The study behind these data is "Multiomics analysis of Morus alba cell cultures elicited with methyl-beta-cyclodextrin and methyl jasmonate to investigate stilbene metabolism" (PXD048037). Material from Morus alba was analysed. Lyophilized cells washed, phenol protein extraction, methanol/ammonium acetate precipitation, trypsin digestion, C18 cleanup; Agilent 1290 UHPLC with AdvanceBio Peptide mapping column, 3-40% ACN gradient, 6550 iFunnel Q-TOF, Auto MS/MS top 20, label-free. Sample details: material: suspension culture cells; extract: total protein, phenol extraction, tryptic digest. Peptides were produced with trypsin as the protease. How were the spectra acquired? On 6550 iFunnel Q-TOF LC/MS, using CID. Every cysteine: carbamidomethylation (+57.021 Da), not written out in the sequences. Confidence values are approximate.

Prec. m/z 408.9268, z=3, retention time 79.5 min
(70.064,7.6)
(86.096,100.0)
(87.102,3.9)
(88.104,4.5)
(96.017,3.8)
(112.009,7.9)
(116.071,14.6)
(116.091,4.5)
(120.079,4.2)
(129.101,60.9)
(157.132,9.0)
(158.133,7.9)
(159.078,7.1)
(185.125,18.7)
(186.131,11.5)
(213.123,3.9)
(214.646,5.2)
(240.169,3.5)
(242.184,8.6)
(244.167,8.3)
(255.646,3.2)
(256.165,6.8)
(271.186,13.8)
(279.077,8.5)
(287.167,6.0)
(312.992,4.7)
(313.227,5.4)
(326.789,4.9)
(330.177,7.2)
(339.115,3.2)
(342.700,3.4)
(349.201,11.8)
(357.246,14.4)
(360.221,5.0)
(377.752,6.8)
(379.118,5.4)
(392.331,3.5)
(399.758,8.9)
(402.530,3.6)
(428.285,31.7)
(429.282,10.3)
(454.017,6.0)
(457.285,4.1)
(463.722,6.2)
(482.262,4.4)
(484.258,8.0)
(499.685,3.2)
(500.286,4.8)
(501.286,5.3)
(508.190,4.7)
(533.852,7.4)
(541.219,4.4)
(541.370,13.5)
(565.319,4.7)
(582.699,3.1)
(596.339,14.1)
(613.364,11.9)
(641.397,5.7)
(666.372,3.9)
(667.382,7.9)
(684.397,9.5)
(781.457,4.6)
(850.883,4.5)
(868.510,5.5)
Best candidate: KKGSSPVLIPAK 0.75
Observed mass: 1223.759 Da
Peaks accounted for: 428.285 [y4], 214.646 [y4++], 541.370 [y5], 271.186 [y5++], 129.101 [b2++], 684.397 [b7], 342.700 [b7++], 240.169 [b2-NH3], 667.382 [b7-NH3], 70.064 [Imm-P], 86.096 [Imm-L/I]